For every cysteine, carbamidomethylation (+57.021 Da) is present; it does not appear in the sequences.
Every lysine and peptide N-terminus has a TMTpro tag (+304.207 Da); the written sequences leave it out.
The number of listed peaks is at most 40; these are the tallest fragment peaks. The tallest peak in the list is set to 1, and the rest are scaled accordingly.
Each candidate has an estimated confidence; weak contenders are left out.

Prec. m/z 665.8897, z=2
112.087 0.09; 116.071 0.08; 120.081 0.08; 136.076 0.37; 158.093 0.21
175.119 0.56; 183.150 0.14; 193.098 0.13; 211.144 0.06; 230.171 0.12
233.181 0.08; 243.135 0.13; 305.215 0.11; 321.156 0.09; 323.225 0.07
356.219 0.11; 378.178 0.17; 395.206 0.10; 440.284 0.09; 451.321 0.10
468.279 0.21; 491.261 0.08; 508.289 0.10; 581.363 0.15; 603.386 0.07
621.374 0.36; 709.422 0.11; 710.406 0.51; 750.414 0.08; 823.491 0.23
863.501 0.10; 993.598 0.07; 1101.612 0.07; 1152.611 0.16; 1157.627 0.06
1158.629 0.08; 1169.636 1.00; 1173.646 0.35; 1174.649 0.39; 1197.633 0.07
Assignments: y1 at 175.119 | y3 at 395.206 | y4 at 508.289 | y5 at 621.374 | y6 at 750.414 | y7 at 863.501 | b1 at 468.279 | b2 at 581.363 | b3 at 710.406 | b4 at 823.491 | b6 at 993.598 | y1-NH3 at 158.093 | y2-NH3 at 321.156 | y3-NH3 at 378.178 | y4-NH3 at 491.261 | a1 at 440.284 | internal LE at 243.135 | internal LEL at 356.219 | imm(R-NH3) at 112.087 | imm(Y) at 136.076 | cleaved tag at 305.215
Call: YLELLGYR
Reliability: 0.99
Modifications: only the fixed ones; Calculated mass: 1329.7617 Da; Precursor error: +2.3 ppm; Intensity explained: 55%; Backbone bonds with an ion: 7 of 7; Protein match: Protein transport protein Sec31A (SEC31A, O94979); Residues: 489-496; Observed mass: 1329.765 Da

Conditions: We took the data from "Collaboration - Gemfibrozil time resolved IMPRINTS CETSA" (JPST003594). In terms of species, the sample is from Homo sapiens. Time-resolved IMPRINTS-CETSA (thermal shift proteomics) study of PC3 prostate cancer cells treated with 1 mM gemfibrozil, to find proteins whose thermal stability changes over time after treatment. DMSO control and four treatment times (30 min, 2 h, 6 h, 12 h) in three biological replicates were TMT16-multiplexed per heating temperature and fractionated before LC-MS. PC3 cells treated with gemfibrozil or DMSO, heat-challenged at several temperatures, soluble proteins digested, TMT16 labelled and pooled per temperature, fractionated offline, analysed on a Q Exactive. Experimental condition: strain: PC3; fraction: 18. The proteins had been digested by trypsin. Mass spectrometer Q Exactive, fragmentation HCD.